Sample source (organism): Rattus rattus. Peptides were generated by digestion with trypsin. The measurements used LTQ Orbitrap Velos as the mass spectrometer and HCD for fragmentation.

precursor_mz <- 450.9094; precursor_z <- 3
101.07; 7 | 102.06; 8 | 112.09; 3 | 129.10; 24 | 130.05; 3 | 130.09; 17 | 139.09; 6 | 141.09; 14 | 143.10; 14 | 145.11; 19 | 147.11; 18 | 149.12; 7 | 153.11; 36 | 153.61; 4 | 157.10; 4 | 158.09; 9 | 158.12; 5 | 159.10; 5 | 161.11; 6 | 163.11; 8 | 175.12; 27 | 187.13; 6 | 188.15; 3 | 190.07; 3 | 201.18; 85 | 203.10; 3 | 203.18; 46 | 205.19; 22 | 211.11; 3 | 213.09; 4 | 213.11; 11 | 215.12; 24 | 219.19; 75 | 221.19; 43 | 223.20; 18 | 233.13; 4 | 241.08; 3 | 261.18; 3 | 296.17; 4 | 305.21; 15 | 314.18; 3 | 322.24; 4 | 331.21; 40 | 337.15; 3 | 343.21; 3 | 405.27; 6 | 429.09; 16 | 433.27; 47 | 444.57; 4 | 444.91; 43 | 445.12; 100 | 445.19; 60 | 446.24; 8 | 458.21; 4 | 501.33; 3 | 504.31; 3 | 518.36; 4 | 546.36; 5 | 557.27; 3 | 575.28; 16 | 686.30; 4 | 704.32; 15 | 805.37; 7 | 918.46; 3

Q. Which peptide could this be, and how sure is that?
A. {"(+304.21)-QLTEEDGVR": "very high"}

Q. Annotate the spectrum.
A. {"b_1": 433.27, "parent-H2O 3+": 444.91, "y_3": 331.21, "y_1": 175.12, "y_5": 575.28, "y_6": 704.32, "cleaved tag": 305.21, "y_1-NH3": 158.09, "y_4": 446.24, "imm E": 102.06, "y_7": 805.37, "imm Q": 101.07, "a_1": 405.27, "b_2": 546.36, "y_6-H2O": 686.30, "a_2": 518.36, "y_8": 918.46, "y_5-H2O": 557.27, "y_3-NH3": 314.18, "imm R-NH3": 112.09}

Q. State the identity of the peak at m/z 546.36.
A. m/z: 546.36 | Ion: b_2 | Description: the first 2 residues (QL), charge 1+

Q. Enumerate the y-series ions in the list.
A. y1, y3, y4, y5, y6, y7 and y8.

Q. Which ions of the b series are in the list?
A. b1 and b2.